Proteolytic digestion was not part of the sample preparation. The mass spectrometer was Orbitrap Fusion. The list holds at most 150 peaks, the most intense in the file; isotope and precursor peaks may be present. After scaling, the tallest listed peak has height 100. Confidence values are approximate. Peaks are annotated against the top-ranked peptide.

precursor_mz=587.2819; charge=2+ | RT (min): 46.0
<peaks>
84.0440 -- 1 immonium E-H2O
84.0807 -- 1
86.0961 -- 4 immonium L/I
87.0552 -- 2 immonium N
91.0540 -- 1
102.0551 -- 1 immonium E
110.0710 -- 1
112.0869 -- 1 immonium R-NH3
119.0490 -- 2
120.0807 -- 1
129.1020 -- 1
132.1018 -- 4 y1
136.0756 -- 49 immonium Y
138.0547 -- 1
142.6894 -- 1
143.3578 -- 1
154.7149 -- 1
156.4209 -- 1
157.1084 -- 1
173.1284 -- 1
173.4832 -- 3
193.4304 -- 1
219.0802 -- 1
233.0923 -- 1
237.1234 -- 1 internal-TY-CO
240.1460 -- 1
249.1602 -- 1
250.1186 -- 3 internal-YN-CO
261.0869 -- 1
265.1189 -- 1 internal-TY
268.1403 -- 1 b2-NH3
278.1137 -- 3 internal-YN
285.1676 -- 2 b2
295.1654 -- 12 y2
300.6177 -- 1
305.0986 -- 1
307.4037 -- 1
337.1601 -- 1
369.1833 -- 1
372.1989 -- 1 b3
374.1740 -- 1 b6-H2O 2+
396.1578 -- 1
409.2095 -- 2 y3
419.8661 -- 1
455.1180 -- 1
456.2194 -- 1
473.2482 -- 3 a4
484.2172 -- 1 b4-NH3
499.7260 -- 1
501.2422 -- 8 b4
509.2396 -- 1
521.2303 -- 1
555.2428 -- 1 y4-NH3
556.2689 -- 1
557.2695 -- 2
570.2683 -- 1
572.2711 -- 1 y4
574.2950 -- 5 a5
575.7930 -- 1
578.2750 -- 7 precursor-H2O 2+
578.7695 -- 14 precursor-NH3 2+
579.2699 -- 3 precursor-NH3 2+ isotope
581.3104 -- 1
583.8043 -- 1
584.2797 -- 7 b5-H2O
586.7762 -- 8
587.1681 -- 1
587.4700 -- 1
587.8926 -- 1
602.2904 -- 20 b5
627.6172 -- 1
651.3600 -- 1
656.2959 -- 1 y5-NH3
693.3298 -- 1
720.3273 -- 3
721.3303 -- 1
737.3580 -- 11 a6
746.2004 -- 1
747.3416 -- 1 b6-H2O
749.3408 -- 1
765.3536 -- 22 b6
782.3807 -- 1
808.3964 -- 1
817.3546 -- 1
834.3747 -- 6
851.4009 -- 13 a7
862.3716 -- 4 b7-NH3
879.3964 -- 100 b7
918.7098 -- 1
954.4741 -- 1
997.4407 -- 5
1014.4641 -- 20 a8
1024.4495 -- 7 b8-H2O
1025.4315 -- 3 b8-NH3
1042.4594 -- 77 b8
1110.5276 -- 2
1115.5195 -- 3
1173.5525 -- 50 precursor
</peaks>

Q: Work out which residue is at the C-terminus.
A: L/I (leucine or isoleucine).

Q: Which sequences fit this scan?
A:
* RQSETYNYL (prob. 0.99)

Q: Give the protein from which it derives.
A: Phosphorylated adapter RNA export protein (PHAX, Q9H814), residues 147 to 155.

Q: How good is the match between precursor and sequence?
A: Against the calculated m/z of 587.2804, the error is +2.6 ppm.